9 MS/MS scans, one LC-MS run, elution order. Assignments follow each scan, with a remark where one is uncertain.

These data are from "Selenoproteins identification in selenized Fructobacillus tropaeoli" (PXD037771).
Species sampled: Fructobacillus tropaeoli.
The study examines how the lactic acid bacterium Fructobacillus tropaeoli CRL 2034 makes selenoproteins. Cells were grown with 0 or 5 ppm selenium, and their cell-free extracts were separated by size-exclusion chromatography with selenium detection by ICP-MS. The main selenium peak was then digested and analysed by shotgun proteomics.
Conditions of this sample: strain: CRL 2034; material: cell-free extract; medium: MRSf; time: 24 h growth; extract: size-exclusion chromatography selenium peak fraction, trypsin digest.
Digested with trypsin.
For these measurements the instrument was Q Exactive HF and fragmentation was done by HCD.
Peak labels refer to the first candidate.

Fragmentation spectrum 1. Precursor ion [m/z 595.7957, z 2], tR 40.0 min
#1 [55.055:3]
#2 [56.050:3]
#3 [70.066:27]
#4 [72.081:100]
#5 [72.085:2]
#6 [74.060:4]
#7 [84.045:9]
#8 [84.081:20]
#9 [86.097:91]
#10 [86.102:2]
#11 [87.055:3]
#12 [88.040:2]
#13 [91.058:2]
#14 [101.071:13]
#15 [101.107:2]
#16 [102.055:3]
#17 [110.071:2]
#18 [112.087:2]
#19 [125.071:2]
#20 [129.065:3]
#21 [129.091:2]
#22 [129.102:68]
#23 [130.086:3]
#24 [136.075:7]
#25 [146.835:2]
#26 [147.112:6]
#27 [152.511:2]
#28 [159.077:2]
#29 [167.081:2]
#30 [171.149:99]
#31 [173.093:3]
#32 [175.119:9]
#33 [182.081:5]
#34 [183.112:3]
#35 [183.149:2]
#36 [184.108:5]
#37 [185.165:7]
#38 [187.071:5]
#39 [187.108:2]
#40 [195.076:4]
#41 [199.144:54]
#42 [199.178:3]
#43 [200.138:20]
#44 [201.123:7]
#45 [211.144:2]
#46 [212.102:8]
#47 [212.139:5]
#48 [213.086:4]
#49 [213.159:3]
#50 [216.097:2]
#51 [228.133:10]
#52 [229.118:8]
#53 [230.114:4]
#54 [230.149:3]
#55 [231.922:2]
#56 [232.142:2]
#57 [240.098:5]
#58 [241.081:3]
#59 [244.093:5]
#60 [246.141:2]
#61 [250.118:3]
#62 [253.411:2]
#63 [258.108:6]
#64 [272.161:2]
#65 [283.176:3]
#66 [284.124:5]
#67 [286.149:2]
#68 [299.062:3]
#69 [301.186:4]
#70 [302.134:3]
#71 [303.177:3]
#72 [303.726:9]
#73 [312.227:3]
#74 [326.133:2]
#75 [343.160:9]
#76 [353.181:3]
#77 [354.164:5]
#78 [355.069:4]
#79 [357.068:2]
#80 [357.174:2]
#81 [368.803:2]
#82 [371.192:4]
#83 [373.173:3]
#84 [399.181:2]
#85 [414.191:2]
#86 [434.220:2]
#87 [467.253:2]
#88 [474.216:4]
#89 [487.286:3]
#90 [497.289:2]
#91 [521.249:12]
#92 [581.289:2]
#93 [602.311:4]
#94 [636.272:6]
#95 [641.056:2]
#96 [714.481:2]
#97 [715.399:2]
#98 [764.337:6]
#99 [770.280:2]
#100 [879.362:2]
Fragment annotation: 175.119: y1+ +R; 303.177: y2+ +Q; 434.220: y3+ +M; 521.249: y4+ +S; 636.272: y5+ +D; 764.337: y6+ +Q; 879.362: y7+ +D; 199.144: b2+ +VV; 312.227: b3+ +L; 286.149: y2-NH3+; 171.149: a2+; 185.165: int(VL-CO); 201.123: int(LD-CO); 213.159: int(VL); 216.097: int(DQ-CO); 229.118: int(LD); 244.093: int(DQ); 357.174: int(LDQ); 72.081: Imm-V; 84.045: Imm-Q-NH3; 86.097: Imm-L/I; 88.040: Imm-D; 101.071: Imm-Q; 112.087: Imm-R-NH3
Best hit: VVLDQDSMQR (very strong, 99%)
Monoisotopic mass: 1189.5761 Da
Bonds covered: 8 of 9
Neutral mass: 1189.577 Da

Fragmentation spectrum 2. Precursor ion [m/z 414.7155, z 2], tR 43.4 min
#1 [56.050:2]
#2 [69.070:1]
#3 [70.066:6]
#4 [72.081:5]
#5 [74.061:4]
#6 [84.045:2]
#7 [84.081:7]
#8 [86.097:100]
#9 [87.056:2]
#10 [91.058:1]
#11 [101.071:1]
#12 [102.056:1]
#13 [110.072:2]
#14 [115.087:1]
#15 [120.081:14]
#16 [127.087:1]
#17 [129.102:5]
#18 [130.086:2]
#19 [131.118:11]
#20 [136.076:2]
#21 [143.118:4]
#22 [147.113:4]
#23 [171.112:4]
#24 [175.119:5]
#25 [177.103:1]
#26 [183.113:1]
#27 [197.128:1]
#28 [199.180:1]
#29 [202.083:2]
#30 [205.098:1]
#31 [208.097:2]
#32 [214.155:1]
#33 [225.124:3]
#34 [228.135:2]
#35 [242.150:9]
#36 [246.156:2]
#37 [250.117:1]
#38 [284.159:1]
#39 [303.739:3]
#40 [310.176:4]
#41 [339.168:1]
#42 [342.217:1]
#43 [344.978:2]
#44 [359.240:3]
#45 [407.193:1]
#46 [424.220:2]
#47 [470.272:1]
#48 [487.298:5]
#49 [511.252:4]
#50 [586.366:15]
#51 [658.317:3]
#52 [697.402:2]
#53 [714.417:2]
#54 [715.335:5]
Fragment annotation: 147.113: y1+ +K; 310.176: y2+ +Y; 424.220: y3+ +N; 511.252: y4+ +S; 658.317: y5+ +F; 715.335: y6+ +G; 171.112: b2+ +LG; 129.102: y1-H2O+; 130.086: y1-NH3+; 407.193: y3-NH3+; 143.118: a2+; 177.103: int(GF-CO); 202.083: int(SN); 205.098: int(GF); 84.081: Imm-K-NH3; 86.097: Imm-L/I; 87.056: Imm-N; 120.081: Imm-F; 136.076: Imm-Y
Best hit: LGFSNYK (very strong, 99%)
Monoisotopic mass: 827.4178 Da
Bonds covered: 6 of 6
Neutral mass: 827.416 Da

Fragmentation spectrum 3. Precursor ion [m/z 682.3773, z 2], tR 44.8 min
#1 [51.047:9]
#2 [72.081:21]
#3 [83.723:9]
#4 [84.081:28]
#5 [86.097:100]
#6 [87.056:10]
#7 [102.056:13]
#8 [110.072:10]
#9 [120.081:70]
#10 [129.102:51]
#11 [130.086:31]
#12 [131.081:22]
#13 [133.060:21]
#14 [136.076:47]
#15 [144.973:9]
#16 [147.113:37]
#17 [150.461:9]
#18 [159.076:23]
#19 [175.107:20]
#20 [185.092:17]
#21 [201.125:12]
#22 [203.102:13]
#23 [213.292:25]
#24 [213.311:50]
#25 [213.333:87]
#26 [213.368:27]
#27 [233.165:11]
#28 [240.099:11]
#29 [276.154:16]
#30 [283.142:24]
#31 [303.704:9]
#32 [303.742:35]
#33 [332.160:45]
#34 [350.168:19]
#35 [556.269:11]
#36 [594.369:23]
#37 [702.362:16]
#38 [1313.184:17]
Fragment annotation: 147.113: y1+ +K; 276.154: y2+ +E; 702.362: y6+; 203.102: b2+ +TT; 350.168: b3+ +F; 129.102: y1-H2O+; 130.086: y1-NH3+; 185.092: b2-H2O+; 332.160: b3-H2O+; 175.107: a2+; 84.081: Imm-K-NH3; 86.097: Imm-L/I; 102.056: Imm-E; 120.081: Imm-F
Best hit: TTFLAKPSEIEK (strong, 90%)
Monoisotopic mass: 1362.7395 Da
Bonds covered: 5 of 11
Neutral mass: 1362.740 Da

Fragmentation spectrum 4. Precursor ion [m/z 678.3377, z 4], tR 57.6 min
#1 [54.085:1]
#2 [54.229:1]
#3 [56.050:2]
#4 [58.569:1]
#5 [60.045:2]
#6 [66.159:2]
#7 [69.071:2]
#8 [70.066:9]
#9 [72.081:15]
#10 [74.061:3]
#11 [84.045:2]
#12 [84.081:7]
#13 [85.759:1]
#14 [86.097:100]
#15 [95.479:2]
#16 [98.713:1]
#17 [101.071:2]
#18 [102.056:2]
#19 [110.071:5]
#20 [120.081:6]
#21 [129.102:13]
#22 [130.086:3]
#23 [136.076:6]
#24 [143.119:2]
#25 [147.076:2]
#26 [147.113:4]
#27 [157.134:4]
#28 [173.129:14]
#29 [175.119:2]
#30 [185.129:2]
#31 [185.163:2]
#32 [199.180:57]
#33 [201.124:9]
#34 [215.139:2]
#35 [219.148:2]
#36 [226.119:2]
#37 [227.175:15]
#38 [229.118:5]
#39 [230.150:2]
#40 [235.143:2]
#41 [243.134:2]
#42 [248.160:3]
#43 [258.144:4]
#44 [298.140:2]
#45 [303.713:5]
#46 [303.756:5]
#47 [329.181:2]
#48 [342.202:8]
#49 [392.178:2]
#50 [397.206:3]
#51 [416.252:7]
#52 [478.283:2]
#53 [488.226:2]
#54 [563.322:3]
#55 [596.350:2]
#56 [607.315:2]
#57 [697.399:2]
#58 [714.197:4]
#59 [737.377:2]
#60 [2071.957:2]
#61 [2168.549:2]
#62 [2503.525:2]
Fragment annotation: 147.113: y1+ +K; 74.061: y1++; 248.160: y2+ +T; 416.252: y4+ +PA; 563.322: y5+ +F; 227.175: b2+ +LI; 129.102: y1-H2O+; 130.086: y1-NH3+; 230.150: y2-H2O+; 199.180: a2+; 173.129: int(TV-CO); 201.124: int(TV); 215.139: int(IT); 229.118: int(LD); 243.134: int(EL); 258.144: int(KE); 70.066: Imm-P; 72.081: Imm-V; 84.045: Imm-E-H2O; 84.081: Imm-K-NH3; 86.097: Imm-L/I; 102.056: Imm-E; 110.071: Imm-H; 120.081: Imm-F; 136.076: Imm-Y
Best hit: LITVTNHYPYELDKEDTDFPATK (weak, 60%) / something unlisted (weak, 40%)
Neutral mass: 2709.322 Da

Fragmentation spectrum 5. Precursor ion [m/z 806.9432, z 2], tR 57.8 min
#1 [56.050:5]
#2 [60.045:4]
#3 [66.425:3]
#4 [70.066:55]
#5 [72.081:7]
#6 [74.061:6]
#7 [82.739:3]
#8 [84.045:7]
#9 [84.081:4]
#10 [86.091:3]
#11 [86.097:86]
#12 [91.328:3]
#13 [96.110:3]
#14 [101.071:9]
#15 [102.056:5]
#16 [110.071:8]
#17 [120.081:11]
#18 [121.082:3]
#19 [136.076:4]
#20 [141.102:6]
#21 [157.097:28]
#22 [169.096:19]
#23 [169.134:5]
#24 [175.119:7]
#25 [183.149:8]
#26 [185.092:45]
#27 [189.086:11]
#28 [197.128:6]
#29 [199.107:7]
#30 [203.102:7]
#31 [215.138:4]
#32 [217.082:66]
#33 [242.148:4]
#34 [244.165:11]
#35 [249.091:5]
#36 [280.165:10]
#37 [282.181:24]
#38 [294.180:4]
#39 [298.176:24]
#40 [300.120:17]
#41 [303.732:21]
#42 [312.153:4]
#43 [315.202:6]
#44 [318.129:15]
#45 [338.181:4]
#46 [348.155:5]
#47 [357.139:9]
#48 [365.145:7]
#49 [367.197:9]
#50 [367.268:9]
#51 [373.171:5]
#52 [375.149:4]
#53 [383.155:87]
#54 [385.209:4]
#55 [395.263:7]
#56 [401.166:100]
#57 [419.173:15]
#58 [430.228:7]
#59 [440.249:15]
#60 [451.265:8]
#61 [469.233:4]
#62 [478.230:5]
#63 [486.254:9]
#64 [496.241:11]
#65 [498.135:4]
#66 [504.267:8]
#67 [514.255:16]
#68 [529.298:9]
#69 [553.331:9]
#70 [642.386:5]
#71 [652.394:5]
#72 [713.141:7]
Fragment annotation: 244.165: y2+ +PK; 315.202: y3+ +A; 430.228: y4+ +D; 529.298: y5+ +V; 642.386: y6+ +I; 217.082: b2+ +SE; 318.129: b3+ +T; 419.173: b4+ +T; 298.176: y3-NH3+; 300.120: b3-H2O+; 401.166: b4-H2O+; 514.255: b5-H2O+; 60.045: a1+; 189.086: a2+; 141.102: int(AP-CO); 169.096: int(AP); 185.092: int(TT-H2O); 197.128: int(TI-H2O); 199.107: int(PT); 203.102: int(TT); 215.138: int(TI); 242.148: int(IQ); 440.249: int(PTIQ); 553.331: int(PTIQI); 70.066: Imm-P; 72.081: Imm-V; 74.061: Imm-T; 84.045: Imm-E-H2O; 84.081: Imm-K-NH3; 86.097: Imm-L/I; 101.071: Imm-Q; 102.056: Imm-E
Best hit: SETTIPTIQIVDAPK (very strong, 99%)
Monoisotopic mass: 1611.8720 Da
Bonds covered: 8 of 14
Neutral mass: 1611.872 Da

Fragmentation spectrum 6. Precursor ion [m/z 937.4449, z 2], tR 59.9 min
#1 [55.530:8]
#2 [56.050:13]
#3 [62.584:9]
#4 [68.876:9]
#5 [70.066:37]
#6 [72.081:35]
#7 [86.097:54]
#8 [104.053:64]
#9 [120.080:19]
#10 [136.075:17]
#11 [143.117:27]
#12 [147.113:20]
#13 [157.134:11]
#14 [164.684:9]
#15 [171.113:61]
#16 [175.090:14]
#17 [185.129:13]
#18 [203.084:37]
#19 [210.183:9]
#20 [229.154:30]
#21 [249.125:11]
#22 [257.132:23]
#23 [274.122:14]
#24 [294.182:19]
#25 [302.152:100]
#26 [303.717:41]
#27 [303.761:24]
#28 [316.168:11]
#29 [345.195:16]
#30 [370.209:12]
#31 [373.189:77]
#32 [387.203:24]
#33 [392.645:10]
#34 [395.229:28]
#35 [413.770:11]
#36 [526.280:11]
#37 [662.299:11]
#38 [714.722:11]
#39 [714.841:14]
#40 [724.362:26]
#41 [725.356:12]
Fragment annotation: 147.113: y1+ +K; 294.182: y2+ +F; 395.229: y3+ +T; 724.362: y6+ +PTM; 171.113: b2+ +AV; 302.152: b3+ +M; 373.189: b4+ +A; 143.117: a2+; 345.195: a4+; 157.134: int(AL-CO); 175.090: int(MA-CO); 185.129: int(AL); 203.084: int(MA); 249.125: int(TF); 316.168: int(MAL); 70.066: Imm-P; 72.081: Imm-V; 86.097: Imm-L/I; 104.053: Imm-M; 120.080: Imm-F; 136.075: Imm-Y
Best hit: AVMALGGYNGTDPTMTFK (strong, 90%)
Monoisotopic mass: 1872.8750 Da
Bonds covered: 7 of 17
Neutral mass: 1872.875 Da

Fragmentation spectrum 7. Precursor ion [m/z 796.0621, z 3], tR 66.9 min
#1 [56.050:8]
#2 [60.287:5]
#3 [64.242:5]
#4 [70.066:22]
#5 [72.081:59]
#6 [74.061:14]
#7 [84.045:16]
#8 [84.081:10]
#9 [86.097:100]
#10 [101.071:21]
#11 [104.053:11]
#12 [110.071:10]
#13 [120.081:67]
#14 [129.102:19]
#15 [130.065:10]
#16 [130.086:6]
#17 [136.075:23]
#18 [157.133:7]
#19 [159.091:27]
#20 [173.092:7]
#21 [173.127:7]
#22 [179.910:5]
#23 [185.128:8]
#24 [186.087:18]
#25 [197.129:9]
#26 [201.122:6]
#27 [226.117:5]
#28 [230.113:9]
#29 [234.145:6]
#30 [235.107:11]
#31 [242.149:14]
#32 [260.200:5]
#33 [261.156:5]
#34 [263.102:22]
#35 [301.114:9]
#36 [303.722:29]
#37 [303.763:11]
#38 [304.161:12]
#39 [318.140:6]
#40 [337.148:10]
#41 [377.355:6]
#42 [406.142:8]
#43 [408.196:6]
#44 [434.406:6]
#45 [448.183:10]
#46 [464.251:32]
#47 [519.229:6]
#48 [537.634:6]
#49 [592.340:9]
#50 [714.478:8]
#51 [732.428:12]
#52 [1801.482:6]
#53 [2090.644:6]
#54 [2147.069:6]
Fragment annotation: 74.061: y1++ +K; 464.251: y4+ +PGY; 592.340: y5+ +K; 263.102: b2+ +FD; 448.183: b4+ +GQ; 129.102: y1-H2O+; 130.086: y1-NH3+; 235.107: a2+; 186.087: int(GQ); 242.149: int(QL); 301.114: int(DGQ); 70.066: Imm-P; 84.045: Imm-Q-NH3; 84.081: Imm-K-NH3; 86.097: Imm-L/I; 101.071: Imm-Q; 120.081: Imm-F; 136.075: Imm-Y; 159.091: Imm-W
Best hit: FDGQLQADSGWTDIFIKPGYK (strong, 90%)
Monoisotopic mass: 2385.1641 Da
Bonds covered: 5 of 20
Neutral mass: 2385.164 Da

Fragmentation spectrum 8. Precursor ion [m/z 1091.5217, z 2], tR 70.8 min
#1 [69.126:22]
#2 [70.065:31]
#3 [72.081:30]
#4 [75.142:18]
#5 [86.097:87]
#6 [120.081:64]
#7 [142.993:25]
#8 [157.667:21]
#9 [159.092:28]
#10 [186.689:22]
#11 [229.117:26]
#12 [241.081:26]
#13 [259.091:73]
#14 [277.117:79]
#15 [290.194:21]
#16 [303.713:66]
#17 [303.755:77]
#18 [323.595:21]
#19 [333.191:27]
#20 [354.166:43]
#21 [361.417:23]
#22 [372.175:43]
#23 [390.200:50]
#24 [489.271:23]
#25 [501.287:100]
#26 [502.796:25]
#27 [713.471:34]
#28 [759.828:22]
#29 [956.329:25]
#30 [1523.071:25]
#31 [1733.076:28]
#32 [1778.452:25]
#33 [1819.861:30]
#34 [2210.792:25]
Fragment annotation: 333.191: y2+ +WK; 501.287: y4+ +PA; 259.091: b2+ +EE; 372.175: b3+ +L; 241.081: b2-H2O+; 354.166: b3-H2O+; 229.117: int(EV); 277.117: int(FE); 390.200: int(ELF); 489.271: int(LFEV); 70.065: Imm-P; 72.081: Imm-V; 86.097: Imm-L/I; 120.081: Imm-F; 159.092: Imm-W
Best hit: EELFEVIQSYQEDAPAWK (weak, 60%) / something unlisted (weak, 40%)
Neutral mass: 2181.029 Da

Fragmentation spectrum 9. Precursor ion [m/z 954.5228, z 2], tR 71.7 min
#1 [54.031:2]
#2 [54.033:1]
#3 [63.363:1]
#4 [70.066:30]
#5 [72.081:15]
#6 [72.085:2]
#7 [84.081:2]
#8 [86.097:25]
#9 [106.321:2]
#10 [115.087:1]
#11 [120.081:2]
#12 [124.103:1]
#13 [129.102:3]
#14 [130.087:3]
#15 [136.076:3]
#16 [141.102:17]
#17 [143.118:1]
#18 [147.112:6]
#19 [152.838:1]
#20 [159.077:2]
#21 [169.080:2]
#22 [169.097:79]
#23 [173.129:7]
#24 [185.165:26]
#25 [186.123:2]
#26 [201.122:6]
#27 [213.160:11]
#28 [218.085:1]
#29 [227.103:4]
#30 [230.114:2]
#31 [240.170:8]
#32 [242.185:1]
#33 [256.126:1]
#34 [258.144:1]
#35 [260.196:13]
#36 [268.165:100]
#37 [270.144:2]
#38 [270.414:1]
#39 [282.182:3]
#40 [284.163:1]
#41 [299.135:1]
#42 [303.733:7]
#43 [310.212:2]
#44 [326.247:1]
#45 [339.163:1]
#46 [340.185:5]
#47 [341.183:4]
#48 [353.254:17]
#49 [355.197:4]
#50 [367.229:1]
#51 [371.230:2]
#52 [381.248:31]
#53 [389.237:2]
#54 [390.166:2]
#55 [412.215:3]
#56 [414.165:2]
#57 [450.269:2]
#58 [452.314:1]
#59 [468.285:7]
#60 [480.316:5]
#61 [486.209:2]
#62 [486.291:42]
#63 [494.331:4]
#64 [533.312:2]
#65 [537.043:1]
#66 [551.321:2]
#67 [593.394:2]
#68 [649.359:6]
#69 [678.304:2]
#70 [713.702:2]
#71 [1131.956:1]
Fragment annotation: 147.112: y1+ +K; 260.196: y2+ +L; 389.237: y3+ +E; 486.291: y4+ +P; 649.359: y5+ +Y; 213.160: b2+ +LV; 310.212: b3+ +P; 381.248: b4+ +A; 480.316: b5+ +V; 593.394: b6+ +I; 129.102: y1-H2O+; 130.087: y1-NH3+; 242.185: y2-H2O+; 371.230: y3-H2O+; 468.285: y4-H2O+; 185.165: a2+; 353.254: a4+; 141.102: int(PA-CO); 169.097: int(PA); 173.129: int(IS-CO); 201.122: int(IS); 227.103: int(PE); 268.165: int(VPA); 340.185: int(PEL); 390.166: int(YPE); 414.165: int(SYY); 70.066: Imm-P; 72.081: Imm-V; 84.081: Imm-K-NH3; 86.097: Imm-L/I; 136.076: Imm-Y
Best hit: LVPAVISTLDSYYPELK (very strong, 99%)
Monoisotopic mass: 1907.0292 Da
Bonds covered: 10 of 16
Neutral mass: 1907.031 Da